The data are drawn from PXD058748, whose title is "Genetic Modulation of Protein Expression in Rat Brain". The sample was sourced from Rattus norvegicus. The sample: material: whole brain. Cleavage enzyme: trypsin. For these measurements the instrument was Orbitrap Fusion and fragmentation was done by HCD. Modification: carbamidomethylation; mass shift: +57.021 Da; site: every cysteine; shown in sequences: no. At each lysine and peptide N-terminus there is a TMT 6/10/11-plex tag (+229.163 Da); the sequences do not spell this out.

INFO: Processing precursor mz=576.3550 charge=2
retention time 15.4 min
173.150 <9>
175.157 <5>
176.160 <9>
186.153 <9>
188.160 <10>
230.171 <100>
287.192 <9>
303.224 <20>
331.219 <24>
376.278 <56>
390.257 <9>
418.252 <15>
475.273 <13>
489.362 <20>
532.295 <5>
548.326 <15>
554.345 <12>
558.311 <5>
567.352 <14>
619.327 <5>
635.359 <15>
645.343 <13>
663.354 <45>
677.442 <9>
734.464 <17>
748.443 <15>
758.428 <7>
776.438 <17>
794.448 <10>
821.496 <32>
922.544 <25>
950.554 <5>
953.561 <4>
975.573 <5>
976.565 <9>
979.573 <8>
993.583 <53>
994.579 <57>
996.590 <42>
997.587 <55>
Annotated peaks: 376.278 [y1]; 489.362 [y2]; 677.442 [y4]; 734.464 [y5]; 821.496 [y6]; 331.219 [b1]; 418.252 [b2]; 475.273 [b3]; 663.354 [b5]; 776.438 [b6]; 558.311 [b4-H2O]; 645.343 [b5-H2O]; 758.428 [b6-H2O]; 303.224 [a1]; 390.257 [a2]; 635.359 [a5]; 748.443 [a6]; 567.352 [parent-H2O++]; 230.171 [tag ion]
ID: TSGTSLK
Estimated confidence: 0.60
Competing matches: TSGTSIK, 0.35
These differ only by I and L, which have the same mass.
Neutral mass: 1150.695 Da